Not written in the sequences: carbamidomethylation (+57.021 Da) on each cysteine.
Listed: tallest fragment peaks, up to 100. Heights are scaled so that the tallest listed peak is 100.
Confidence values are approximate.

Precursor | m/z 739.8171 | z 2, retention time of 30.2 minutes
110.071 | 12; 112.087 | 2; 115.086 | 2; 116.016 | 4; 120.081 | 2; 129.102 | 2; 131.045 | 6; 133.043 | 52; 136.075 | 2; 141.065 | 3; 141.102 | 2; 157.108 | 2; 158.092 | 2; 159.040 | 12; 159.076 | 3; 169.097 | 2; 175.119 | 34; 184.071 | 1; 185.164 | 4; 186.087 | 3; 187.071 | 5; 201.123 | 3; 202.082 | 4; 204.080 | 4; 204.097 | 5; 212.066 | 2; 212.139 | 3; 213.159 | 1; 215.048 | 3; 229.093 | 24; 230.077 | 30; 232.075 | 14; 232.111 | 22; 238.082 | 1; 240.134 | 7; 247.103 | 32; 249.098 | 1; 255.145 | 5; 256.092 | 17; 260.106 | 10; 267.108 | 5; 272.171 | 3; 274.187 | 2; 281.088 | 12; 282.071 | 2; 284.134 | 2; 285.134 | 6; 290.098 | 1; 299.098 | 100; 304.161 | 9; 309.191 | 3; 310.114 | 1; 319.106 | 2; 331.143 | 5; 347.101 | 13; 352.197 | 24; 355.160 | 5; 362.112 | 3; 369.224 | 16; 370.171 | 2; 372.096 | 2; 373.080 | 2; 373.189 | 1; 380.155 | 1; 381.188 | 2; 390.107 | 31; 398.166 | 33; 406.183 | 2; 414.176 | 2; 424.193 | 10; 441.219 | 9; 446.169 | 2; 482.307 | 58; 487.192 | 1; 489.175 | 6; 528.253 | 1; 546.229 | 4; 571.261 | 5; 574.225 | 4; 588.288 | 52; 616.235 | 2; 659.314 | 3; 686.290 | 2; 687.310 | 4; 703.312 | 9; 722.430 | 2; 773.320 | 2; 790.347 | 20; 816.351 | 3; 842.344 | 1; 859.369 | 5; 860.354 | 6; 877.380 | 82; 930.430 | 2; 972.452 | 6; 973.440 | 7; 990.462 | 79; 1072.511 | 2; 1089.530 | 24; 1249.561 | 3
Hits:
#1 (carb)-DACVISSDFHER (very strong)
Chemical formula: C60H91N19O23S | Explained intensity: 59% | Protein match: Transmembrane 9 superfamily member 2 (TM9SF2, Q99805) | Protein positions: 192-203 | Observed mass: 1477.620 Da | Stretches of unproven order: none
Matched peaks: 110.071 = imm. H, 112.087 = imm. R-NH3, 120.081 = imm. F, 131.045 = a1, 133.043 = imm. C(cam), 157.108 = y1-H2O, 158.092 = y1-NH3, 159.040 = b1, 175.119 = y1, 185.164 = int VI-CO, 201.123 = int IS, 202.082 = a2, 204.080 = int AC-CO, 212.066 = b2-H2O, 213.159 = int VI, 230.077 = b2, 232.075 = int AC, 232.111 = int CV-CO, 249.098 = int HE-H2O, 260.106 = int CV, 267.108 = int HE, 285.134 = int FH, 290.098 = int SSD, 304.161 = y2, 331.143 = int ACV, 362.112 = a3, 372.096 = b3-H2O, 373.189 = int CVI, 390.107 = b3, 414.176 = int FHE, 424.193 = y3-NH3, 441.219 = y3, 487.192 = int SDFH, 489.175 = b4, 571.261 = y4-NH3, 588.288 = y4, 686.290 = y5-NH3, 703.312 = y5, 773.320 = y6-NH3, 790.347 = y6, 859.369 = y7-H2O, 860.354 = y7-NH3, 877.380 = y7, 972.452 = y8-H2O, 973.440 = y8-NH3, 990.462 = y8, 1072.511 = y9-NH3, 1089.530 = y9, 1249.561 = y10

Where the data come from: Sampled organism(s): Homo sapiens. Sample conditions: clinical group: histologically normal; time: adult; material: monocytes; extract: basic reversed-phase peptide fractionation; method: basic reversed-phase fractionation, LTQ Orbitrap Velos; fraction: 24. Protein cleavage by trypsin. Dissociation method: HCD.